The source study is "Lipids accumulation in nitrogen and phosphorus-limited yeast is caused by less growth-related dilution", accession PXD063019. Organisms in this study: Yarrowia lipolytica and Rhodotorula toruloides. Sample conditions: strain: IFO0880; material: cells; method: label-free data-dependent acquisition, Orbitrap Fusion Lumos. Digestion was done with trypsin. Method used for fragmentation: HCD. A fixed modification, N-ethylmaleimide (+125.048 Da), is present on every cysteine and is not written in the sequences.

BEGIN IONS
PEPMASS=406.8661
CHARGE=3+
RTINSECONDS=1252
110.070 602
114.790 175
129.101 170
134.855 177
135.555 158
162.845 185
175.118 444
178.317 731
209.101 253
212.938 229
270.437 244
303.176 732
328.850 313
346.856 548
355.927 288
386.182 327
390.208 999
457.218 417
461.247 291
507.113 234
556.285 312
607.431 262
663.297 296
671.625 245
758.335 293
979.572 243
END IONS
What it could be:
1. TFHAVSDASGAR, confident, 99%
Chemical formula: C51H79N17O18; Theoretical neutral mass: 1217.5789 Da; Mass error: -2.0 ppm; Cleavages seen: 7 of 11; Peptide ends: one end was not made by the enzyme
Identified fragments:
y(1) 175.118
y(3) 303.176
y(4) 390.208
y(5) 461.247
y(7) 663.297
b(3) 386.182
b(4) 457.218
b(5) 556.285
b(7) 758.335
int(HA) 209.101
imm H 110.070